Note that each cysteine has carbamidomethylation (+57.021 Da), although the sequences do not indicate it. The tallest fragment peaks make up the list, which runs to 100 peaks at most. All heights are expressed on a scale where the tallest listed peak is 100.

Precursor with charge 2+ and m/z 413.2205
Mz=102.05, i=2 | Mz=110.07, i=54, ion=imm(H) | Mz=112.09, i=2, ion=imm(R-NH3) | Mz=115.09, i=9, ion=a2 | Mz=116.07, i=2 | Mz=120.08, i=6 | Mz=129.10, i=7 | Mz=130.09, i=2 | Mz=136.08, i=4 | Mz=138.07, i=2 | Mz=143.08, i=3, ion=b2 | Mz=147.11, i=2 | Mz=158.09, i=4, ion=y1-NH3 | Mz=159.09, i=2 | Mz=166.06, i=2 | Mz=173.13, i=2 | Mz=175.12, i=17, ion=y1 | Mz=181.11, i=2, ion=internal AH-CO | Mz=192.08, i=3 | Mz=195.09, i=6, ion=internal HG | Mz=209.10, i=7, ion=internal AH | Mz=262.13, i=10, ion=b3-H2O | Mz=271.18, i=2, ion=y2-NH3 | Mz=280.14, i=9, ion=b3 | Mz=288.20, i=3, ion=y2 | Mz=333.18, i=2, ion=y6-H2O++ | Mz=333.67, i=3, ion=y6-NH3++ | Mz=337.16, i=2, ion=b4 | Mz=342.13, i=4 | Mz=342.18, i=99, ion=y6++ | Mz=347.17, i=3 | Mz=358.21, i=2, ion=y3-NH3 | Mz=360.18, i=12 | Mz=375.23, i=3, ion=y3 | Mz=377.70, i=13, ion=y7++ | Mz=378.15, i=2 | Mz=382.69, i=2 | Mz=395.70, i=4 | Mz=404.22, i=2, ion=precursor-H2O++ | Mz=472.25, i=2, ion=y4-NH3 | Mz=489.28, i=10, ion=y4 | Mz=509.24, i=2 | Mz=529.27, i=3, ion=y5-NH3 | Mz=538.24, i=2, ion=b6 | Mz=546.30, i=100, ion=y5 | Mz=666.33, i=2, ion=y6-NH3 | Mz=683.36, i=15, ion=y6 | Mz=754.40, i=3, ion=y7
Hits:
#1 AAHGNSLR | 99%
Modified residues: none | Calculated monoisotopic mass: 824.4253 Da | Precursor error: +1.4 ppm | Matched intensity: 86% | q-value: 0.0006 | Peptide ends: one end was not made by the enzyme | Residues whose order the peaks leave open: none

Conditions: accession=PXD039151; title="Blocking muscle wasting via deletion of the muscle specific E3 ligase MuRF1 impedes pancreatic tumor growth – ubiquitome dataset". Origin (species): Mus musculus. Recorded for this sample: material: tibialis anterior muscle (pooled); extract: diGly (K-ε-GG) ubiquitin remnant peptide enrichment. The protease used was trypsin. The peptide ions were fragmented by HCD; the mass spectrometer was Orbitrap Fusion Lumos.